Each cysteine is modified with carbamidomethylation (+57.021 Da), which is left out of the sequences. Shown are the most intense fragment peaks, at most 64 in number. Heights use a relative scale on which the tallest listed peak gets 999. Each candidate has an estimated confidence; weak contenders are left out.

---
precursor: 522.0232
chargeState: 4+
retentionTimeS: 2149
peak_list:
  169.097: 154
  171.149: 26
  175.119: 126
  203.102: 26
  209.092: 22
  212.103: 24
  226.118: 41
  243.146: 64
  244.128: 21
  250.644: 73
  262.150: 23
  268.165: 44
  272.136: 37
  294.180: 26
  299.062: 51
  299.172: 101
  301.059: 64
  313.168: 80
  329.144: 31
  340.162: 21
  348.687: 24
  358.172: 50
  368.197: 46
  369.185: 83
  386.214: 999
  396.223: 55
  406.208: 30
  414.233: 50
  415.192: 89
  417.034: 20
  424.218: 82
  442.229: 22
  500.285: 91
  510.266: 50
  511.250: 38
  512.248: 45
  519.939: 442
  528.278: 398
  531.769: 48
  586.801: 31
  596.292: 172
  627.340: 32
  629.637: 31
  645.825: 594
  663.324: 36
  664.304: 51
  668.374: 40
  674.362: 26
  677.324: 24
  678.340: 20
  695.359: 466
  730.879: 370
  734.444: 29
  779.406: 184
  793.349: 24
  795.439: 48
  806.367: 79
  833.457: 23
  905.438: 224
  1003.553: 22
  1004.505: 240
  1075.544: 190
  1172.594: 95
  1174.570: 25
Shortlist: {"NKDGIPAVVERLEYDPNR": "very high, 99%"}
Modifications: none; Matched intensity: 72%; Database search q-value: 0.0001; Observed mass: 2084.064 Da; Stretches of unproven order: N1-K2, R11-L12, Y14-D15, P16-N17
Fragment matches:
175.119 y1 +R
386.214 y3 +PN
664.304 y5 +YD
793.349 y6 +E
531.769 y8++ +RL
596.292 y9++ +E
645.825 y10++ +V
695.359 y11++ +V
730.879 y12++ +A
779.406 y13++ +P
519.939 y13+++
243.146 b2 +NK
358.172 b3 +D
415.192 b4 +G
528.278 b5 +I
313.168 b6++ +P
348.687 b7++ +A
795.439 b8 +V
272.136 y2-NH3
369.185 y3-NH3
226.118 b2-NH3
340.162 b3-H2O
510.266 b5-H2O
511.250 b5-NH3
500.285 a5
169.097 internal PA
212.103 internal PN
244.128 internal KD
268.165 internal GIP
414.233 internal KDGI

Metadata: Experimental condition: method: data-dependent acquisition. Protease for the digest: trypsin. These are HCD spectra.